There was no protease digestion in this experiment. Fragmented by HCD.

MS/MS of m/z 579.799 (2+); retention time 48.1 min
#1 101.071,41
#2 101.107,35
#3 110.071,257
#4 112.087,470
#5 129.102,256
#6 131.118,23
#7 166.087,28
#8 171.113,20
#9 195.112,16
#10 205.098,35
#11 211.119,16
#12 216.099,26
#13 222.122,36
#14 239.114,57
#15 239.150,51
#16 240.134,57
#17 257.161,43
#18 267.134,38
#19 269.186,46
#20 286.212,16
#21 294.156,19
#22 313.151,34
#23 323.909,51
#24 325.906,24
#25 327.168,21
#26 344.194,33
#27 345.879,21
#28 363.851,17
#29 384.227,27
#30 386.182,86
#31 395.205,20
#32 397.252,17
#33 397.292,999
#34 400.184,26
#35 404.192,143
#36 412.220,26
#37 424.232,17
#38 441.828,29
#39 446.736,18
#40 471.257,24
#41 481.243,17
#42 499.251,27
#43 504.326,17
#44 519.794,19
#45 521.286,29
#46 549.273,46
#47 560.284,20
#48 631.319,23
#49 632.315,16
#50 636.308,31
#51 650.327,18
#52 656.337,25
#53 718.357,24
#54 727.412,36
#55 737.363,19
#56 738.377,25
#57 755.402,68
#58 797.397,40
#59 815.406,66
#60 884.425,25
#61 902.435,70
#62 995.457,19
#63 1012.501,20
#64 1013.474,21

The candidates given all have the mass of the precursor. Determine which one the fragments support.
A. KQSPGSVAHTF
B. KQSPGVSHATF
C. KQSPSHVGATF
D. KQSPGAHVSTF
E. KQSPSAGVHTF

Choose E, KQSPSAGVHTF. Matched ions (b and y): 10 for A, 8 for B, 9 for C, 8 for D and 13 for E.

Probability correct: 99%
Ions assigned:
- 101.071: Imm-Q
- 101.107: a1
- 110.071: Imm-H
- 166.087: y1
- 216.099: int(SAG)
- 239.150: b2-H2O
- 240.134: b2-NH3
- 257.161: b2
- 267.134: y2
- 294.156: int(GVH)
- 313.151: int(QSP)
- 327.168: b3-NH3
- 344.194: b3
- 386.182: y3-H2O
- 395.205: int(GVHT)
- 400.184: int(QSPS)
- 404.192: y3
- 412.220: int(PSAGV)
- 446.736: b9++
- 560.284: y5
- 631.319: y6
- 656.337: b7
- 718.357: y7
- 727.412: a8
- 738.377: b8-NH3
- 755.402: b8
- 797.397: y8-H2O
- 815.406: y8
- 884.425: y9-H2O
- 902.435: y9
- 1013.474: y10-NH3